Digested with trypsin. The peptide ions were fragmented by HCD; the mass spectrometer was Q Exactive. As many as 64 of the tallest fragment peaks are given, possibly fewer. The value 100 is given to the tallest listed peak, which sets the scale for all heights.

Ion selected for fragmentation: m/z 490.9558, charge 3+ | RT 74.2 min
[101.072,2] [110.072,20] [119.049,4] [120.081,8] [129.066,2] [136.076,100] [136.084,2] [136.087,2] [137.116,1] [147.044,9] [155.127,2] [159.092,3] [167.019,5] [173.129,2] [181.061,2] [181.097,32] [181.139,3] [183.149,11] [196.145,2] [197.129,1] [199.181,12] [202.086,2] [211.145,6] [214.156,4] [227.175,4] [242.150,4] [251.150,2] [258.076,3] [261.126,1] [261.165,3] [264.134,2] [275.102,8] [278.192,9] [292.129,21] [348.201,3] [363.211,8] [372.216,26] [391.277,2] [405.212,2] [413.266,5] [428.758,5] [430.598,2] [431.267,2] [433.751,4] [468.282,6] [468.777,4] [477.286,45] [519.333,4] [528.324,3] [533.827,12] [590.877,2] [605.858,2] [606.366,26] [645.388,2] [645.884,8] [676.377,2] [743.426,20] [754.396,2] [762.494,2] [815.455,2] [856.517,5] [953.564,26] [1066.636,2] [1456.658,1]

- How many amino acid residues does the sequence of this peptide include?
  The peptide has 12 residues.

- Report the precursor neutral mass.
  Mass (neutral) 1469.846 Da, computed as (m/z − 1.00728) × 3.

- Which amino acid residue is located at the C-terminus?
  Arginine (R)

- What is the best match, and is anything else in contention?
  YQILPLHSQIPR(+6.02), 99%

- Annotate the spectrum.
  181.139: y1, 278.192: y2, 391.277: y3, 196.145: y3(2+), 519.333: y4, 606.366: y5, 743.426: y6, 372.216: y6(2+), 856.517: y7, 428.758: y7(2+), 953.564: y8, 477.286: y8(2+), 533.827: y9(2+), 292.129: b2, 405.212: b3, 261.165: y2-NH3, 363.211: y6-H2O(2+), 468.282: y8-H2O(2+), 468.777: y8-NH3(2+), 645.388: y11-H2O(2+), 645.884: y11-NH3(2+), 275.102: b2-NH3, 264.134: a2, 183.149: LP-CO internal, 199.181: IL-CO internal, 211.145: LP internal, 214.156: QI-CO internal, 227.175: IL internal, 242.150: QI internal, 251.150: LH internal, 348.201: PLH internal, 676.377: PLHSQI internal, 101.072: Imm-Q, 110.072: Imm-H, 136.076: Imm-Y

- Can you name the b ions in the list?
  b2 and b3.

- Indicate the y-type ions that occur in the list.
  y1, y2, y3, y4, y5, y6, y7, y8 and y9.

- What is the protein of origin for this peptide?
  ATP-dependent RNA helicase A (DHX9, Q08211), residues 681 to 692.